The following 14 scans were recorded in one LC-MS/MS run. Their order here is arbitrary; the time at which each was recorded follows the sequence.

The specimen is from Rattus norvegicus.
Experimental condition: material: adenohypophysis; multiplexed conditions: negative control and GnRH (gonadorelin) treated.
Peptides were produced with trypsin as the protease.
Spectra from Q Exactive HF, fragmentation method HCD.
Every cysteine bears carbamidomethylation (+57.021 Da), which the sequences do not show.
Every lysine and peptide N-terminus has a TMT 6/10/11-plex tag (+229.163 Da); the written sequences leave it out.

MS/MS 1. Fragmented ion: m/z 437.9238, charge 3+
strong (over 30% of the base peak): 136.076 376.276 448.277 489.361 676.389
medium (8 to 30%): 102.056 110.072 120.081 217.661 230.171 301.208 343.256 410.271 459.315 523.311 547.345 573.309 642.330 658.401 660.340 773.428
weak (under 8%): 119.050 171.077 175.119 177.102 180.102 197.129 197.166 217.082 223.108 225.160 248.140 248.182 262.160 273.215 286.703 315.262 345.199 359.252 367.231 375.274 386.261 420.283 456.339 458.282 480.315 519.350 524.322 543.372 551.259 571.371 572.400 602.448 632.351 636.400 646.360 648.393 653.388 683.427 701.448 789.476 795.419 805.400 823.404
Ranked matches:
- DLDSYLK | 0.99
Identified fragments: y1 at 376.276 | immonium Y at 136.076 | y2 at 489.361 | intact tag at 230.171 | b4 at 660.340 | b3 at 573.309 | b4-18 at 642.330 | b2 at 458.282 | b5 at 823.404 | b1 at 345.199 | a4 at 632.351 | b5-18 at 805.400 | y1-17 at 359.252
Eluted at 40.7 min

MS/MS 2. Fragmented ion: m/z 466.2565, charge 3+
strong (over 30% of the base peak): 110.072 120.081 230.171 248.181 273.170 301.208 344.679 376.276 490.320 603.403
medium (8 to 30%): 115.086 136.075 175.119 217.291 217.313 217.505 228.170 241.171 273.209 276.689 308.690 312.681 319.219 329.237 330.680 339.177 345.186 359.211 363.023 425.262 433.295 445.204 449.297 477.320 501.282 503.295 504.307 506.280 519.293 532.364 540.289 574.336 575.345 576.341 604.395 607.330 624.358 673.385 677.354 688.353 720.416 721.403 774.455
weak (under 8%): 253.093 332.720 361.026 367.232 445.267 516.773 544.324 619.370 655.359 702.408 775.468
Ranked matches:
- EFTLHDHLR | 0.99
Identified fragments: intact tag at 230.171 | immonium H at 110.072 | immonium F at 120.081 | y1 at 175.119 | y4 at 540.289 | b3 at 607.330 | y3 at 425.262 | y5 at 677.354 | b4 at 720.416 | y5^2 at 339.177 | b1 at 359.211 | b2 at 506.280 | b4-18 at 702.408
Eluted at 23.6 min

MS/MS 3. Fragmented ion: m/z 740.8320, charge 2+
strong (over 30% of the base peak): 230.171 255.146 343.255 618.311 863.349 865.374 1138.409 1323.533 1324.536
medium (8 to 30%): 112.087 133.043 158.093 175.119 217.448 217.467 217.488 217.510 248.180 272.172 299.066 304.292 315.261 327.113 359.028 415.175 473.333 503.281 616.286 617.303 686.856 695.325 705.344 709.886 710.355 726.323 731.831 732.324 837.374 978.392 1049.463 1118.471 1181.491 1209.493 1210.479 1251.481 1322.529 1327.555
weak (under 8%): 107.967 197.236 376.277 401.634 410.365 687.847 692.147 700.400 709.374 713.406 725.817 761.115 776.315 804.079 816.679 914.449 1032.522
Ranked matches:
- LCDSCPSCPR | 0.99
Identified fragments: b3 at 618.311 | y7 at 863.349 | intact tag at 230.171 | b5 at 865.374 | y2-17 at 255.146 | y9 at 1138.409 | b1 at 343.255 | y2 at 272.172 | y1 at 175.119 | prec-17^2 at 732.324 | b8 at 1209.493 | a1 at 315.261 | b4 at 705.344 | a5 at 837.374 | y5 at 616.286 | immonium C(cam) at 133.043 | b7 at 1049.463 | a8 at 1181.491 | b2 at 503.281 | prec-18^2 at 731.831 | y1-17 at 158.093 | immonium R-17 at 112.087 | y3-17 at 415.175 | y6 at 776.315
Eluted at 18.4 min

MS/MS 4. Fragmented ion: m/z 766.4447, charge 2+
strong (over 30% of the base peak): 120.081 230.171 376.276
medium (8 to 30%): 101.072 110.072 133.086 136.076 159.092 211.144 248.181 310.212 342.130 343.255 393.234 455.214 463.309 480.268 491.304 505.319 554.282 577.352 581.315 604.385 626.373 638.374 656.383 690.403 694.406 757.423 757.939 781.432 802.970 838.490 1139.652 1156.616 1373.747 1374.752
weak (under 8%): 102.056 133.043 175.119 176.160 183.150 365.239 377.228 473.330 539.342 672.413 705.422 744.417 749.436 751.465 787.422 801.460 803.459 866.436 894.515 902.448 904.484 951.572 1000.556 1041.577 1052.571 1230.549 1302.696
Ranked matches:
- YSTLSLFDK | 0.99
Identified fragments: intact tag at 230.171 | y1 at 376.276 | immonium F at 120.081 | immonium Y at 136.076 | b8 at 1156.616 | b1 at 393.234 | b3 at 581.315 | b4 at 694.406 | y5 at 838.490 | b5 at 781.432 | y3 at 638.374 | y8 at 1139.652 | y2 at 491.304 | b2 at 480.268 | prec-17^2 at 757.939 | b7 at 1041.577 | b6 at 894.515 | a1 at 365.239 | y4 at 751.465 | y6 at 951.572
Eluted at 47.5 min

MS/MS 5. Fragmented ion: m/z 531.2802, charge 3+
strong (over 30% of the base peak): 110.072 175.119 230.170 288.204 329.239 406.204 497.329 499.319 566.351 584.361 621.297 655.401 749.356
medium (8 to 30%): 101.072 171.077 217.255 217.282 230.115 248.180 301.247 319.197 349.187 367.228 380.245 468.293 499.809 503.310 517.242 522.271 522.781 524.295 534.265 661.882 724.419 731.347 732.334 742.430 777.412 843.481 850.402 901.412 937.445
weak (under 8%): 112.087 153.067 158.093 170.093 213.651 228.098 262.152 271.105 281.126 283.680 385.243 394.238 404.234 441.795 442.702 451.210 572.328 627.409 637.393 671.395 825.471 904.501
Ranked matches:
- VPASASTQSQGSSR | 0.99
Identified fragments: y6 at 621.297 | b4 at 584.361 | b1 at 329.239 | b5 at 655.401 | b4-18 at 566.351 | y4 at 406.204 | intact tag at 230.170 | y7 at 749.356 | y1 at 175.119 | b3 at 497.329 | y5 at 534.265 | b6 at 742.430 | b6-18 at 724.419 | y7-17 at 732.334 | immonium Q at 101.072 | y8 at 850.402 | a1 at 301.247 | int TQ at 230.115 | y7-18 at 731.347 | y3 at 349.187 | y5-17 at 517.242 | y9 at 937.445 | b7 at 843.481 | b7-18 at 825.471 | b5-18 at 637.393 | y2 at 262.152 | immonium R-17 at 112.087 | y1-17 at 158.093
Eluted at 13.2 min

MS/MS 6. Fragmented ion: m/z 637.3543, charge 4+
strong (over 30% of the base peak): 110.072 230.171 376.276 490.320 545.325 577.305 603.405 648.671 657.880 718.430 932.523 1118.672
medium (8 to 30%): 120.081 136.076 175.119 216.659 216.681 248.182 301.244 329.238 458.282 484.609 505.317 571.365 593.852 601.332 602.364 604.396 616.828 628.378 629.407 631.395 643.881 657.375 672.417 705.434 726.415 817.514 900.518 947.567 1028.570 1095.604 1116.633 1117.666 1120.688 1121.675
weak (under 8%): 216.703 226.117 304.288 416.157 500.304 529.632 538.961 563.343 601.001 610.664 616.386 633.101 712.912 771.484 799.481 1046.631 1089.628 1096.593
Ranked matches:
- KMELEPQHYDVDINK | 0.99
Identified fragments: b7^2 at 657.880 | immonium H at 110.072 | b10^3 at 577.305 | y2 at 490.320 | y1 at 376.276 | b12^3 at 648.671 | b5^2 at 545.325 | intact tag at 230.171 | y4 at 718.430 | y6 at 932.523 | y3 at 603.405 | immonium Y at 136.076 | b8^3 at 484.609 | y7 at 1095.604 | b6^2 at 593.852 | b8^2 at 726.415 | y8^2 at 616.828 | b5 at 1089.628 | b9^3 at 538.961 | int HYD at 416.157 | int PQ at 226.117 | prec-17^4 at 633.101 | y5-18 at 799.481
Eluted at 36.6 min

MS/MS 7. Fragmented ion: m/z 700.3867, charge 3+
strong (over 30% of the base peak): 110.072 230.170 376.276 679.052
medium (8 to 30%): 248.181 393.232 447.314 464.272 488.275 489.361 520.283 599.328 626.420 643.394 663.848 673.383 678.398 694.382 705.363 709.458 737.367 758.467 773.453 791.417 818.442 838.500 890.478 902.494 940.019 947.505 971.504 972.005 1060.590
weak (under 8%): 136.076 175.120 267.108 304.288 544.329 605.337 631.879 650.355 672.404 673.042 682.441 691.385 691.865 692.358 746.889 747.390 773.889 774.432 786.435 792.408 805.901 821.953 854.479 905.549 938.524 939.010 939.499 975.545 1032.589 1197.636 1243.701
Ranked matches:
- YAPTEVGLHEM(+15.99)HIK | 0.99
Identified fragments: prec-64^3 at 679.052 | y1 at 376.276 | immonium H at 110.072 | intact tag at 230.170 | b8 at 1060.590 | b10^2 at 663.848 | b7 at 947.505 | y3 at 626.420 | y4-64 at 709.458 | y2 at 489.361 | b5 at 791.417 | y5-64 at 838.500 | b2 at 464.272 | y6^2 at 520.283 | b9^2 at 599.328 | b1 at 393.232 | prec-18^3 at 694.382 | y5 at 902.494 | b6 at 890.478 | y12^2 at 818.442 | y4 at 773.453 | b11^2 at 737.367 | int HE at 267.108 | a8 at 1032.589 | immonium Y at 136.076 | y8^2 at 605.337 | b12^2 at 805.901
Eluted at 28.1 min

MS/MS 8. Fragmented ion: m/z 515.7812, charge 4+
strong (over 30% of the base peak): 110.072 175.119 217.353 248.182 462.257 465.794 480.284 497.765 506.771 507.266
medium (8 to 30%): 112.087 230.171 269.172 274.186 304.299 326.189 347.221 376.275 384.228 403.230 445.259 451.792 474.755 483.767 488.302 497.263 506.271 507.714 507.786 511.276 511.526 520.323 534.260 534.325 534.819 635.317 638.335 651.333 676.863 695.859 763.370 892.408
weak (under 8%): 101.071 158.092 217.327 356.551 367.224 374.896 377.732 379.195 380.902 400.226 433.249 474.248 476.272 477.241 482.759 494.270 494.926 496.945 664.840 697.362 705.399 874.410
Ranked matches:
- KTQNHTEQTMVER | 0.99
Identified fragments: immonium H at 110.072 | y1 at 175.119 | b4^2 at 465.794 | intact tag at 230.171 | y5 at 635.317 | y6 at 763.370 | y7 at 892.408 | prec-17^4 at 511.526 | immonium R-17 at 112.087 | prec-18^4 at 511.276 | b5^2 at 534.325 | y4 at 534.260 | y3 at 403.230 | b5^3 at 356.551 | y1-17 at 158.092 | immonium Q at 101.071 | y7-18 at 874.410 | b7^3 at 433.249
Eluted at 11.4 min

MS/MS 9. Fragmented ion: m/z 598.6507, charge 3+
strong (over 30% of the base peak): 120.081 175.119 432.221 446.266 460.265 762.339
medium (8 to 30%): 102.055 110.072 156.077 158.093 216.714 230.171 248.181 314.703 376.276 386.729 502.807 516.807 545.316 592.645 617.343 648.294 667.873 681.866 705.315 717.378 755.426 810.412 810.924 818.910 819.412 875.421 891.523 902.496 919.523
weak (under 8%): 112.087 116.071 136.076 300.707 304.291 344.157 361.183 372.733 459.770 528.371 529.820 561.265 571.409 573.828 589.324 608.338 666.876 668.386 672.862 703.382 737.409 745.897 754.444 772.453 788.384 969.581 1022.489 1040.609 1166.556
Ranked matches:
- RLEGSFLGGSEAGER | 0.99
Identified fragments: y8 at 762.339 | y1 at 175.119 | immonium F at 120.081 | b6^2 at 460.265 | y4 at 432.221 | b7^2 at 516.807 | y9 at 875.421 | b11^2 at 681.866 | y7 at 705.315 | b6 at 919.523 | intact tag at 230.171 | b5-17 at 755.426 | b3^2 at 314.703 | b5^2 at 386.729 | b8^2 at 545.316 | b6-17 at 902.496 | a6 at 891.523 | prec-18^3 at 592.645 | b14^2 at 810.412 | b12^2 at 717.378 | immonium E at 102.055 | y6 at 648.294 | y1-17 at 158.093 | b10^2 at 617.343 | b9^2 at 573.828 | b13^2 at 745.897 | y5 at 561.265 | b4-17 at 668.386 | b5 at 772.453 | y3 at 361.183 | y3-17 at 344.157 | immonium R-17 at 112.087 | y10 at 1022.489 | y12 at 1166.556 | b10-18^2 at 608.338 | b5-18 at 754.444 | b11-18^2 at 672.862
Eluted at 28.9 min

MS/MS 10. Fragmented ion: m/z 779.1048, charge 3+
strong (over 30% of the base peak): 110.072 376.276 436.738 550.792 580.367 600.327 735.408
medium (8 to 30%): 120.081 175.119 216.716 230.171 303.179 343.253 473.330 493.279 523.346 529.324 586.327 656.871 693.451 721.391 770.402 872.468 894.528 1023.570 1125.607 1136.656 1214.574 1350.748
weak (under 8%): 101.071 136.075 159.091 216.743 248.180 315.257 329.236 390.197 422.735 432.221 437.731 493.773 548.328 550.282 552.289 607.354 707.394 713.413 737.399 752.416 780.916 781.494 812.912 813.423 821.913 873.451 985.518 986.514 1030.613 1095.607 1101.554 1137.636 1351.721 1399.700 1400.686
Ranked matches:
- VFMQHIDVLENSLGFK | 0.99
Identified fragments: b7^2 at 550.792 | y3 at 580.367 | b5^2 at 436.738 | immonium H at 110.072 | b4 at 735.408 | b8^2 at 600.327 | y1 at 376.276 | intact tag at 230.171 | y7 at 1023.570 | y4 at 693.451 | y6 at 894.528 | y2 at 523.346 | immonium F at 120.081 | b10^2 at 721.391 | b5 at 872.468 | y8 at 1136.656 | b6^2 at 493.279 | b9^2 at 656.871 | y10 at 1350.748 | b12-17^2 at 813.423 | b3 at 607.354 | immonium Q at 101.071 | b1 at 329.236
Eluted at 50.4 min

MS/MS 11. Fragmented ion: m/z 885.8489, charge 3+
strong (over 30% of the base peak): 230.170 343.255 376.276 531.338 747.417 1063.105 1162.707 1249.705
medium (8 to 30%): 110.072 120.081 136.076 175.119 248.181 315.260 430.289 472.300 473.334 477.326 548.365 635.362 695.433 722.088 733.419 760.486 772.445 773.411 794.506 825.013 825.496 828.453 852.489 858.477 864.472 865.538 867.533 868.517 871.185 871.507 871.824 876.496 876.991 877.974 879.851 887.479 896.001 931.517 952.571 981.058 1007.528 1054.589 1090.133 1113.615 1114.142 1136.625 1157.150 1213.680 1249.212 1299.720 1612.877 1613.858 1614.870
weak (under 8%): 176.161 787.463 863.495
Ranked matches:
- LSTPSYEEKPLSAVFATK | 0.99
Identified fragments: intact tag at 230.170 | b9^2 at 747.417 | y1 at 376.276 | b1 at 343.255 | y9 at 1162.707 | b3 at 531.338 | y15^2 at 1063.105 | y4 at 695.433 | y17^2 at 1157.150 | b14^2 at 981.058 | a1 at 315.260 | y10^2 at 760.486 | b12-17^2 at 887.479 | y2 at 477.326 | b11^2 at 852.489 | b13^2 at 931.517 | y3 at 548.365 | b12^2 at 896.001 | b2 at 430.289 | immonium F at 120.081 | prec-18^3 at 879.851 | immonium Y at 136.076 | y5 at 794.506 | b15^2 at 1054.589 | y7 at 952.571 | y11^2 at 825.013 | y6 at 865.538 | y16^2 at 1113.615 | b7 at 1007.528
Eluted at 47.1 min

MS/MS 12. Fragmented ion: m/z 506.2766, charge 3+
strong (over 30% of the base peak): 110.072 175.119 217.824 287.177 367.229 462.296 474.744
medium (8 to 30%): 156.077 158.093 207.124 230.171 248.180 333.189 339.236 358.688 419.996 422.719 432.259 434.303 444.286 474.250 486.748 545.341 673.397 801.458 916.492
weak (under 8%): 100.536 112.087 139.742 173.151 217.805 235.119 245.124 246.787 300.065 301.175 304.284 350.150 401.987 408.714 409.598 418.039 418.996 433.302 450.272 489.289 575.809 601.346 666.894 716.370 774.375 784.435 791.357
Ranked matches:
- HPHDQQLVASR | 0.99
Identified fragments: b1 at 367.229 | y1 at 175.119 | immonium H at 110.072 | intact tag at 230.171 | b4^2 at 358.688 | y8 at 916.492 | y4 at 432.259 | y5 at 545.341 | b5^2 at 422.719 | y7 at 801.458 | a1 at 339.236 | b6^2 at 486.748 | y6 at 673.397 | y3 at 333.189 | y1-17 at 158.093 | b4 at 716.370 | immonium R-17 at 112.087 | y2-17 at 245.124 | y7-17 at 784.435 | b3 at 601.346 | y10^2 at 575.809 | b3^2 at 301.175 | int PHD at 350.150
Eluted at 8.4 min

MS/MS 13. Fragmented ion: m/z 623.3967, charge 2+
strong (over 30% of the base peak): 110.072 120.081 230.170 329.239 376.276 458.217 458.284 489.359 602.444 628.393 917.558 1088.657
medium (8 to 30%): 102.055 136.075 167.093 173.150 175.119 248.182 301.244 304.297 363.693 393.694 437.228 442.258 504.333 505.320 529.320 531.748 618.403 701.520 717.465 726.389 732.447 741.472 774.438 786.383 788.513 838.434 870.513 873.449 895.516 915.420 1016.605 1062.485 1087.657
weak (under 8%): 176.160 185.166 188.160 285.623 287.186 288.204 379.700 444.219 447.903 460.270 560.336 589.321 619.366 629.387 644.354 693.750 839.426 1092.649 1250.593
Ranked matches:
- VEAVLEK | 0.99
Identified fragments: intact tag at 230.170 | y1 at 376.276 | b1 at 329.239 | y6 at 917.558 | b2 at 458.284 | b4 at 628.393 | y3 at 618.403 | a1 at 301.244 | b3 at 529.320 | y2 at 505.320 | y5 at 788.513 | b6 at 870.513 | y4 at 717.465 | b5 at 741.472 | immonium E at 102.055
Probable co-eluting peptide: SM(+15.99)GFIGHYLDQK/3 at m/z 624.00, with y2 at 504.333 | y3 at 619.366 | y4 at 732.447 | b6 at 838.434 | y5 at 895.516
Eluted at 37.9 min

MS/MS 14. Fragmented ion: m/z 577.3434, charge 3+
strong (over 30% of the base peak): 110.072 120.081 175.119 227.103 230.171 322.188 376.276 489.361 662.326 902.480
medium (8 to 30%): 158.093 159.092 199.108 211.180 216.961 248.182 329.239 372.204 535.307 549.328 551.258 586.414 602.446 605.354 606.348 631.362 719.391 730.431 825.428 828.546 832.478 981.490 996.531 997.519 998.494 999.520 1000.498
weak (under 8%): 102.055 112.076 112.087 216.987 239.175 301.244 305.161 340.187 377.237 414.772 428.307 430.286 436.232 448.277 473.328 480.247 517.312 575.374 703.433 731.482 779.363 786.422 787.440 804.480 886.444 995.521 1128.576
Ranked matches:
- SLSNVGDPEIIK | 0.99
Identified fragments: y1 at 376.276 | y2 at 489.361 | intact tag at 230.171 | b7 at 902.480 | b4 at 631.362 | y3 at 602.446 | b8 at 999.520 | b5 at 730.431 | y5 at 828.546 | b6 at 787.440 | y5^2 at 414.772 | b2 at 430.286 | y4 at 731.482 | int PEI at 340.187 | immonium E at 102.055 | b9 at 1128.576 | b3 at 517.312
Eluted at 41.3 min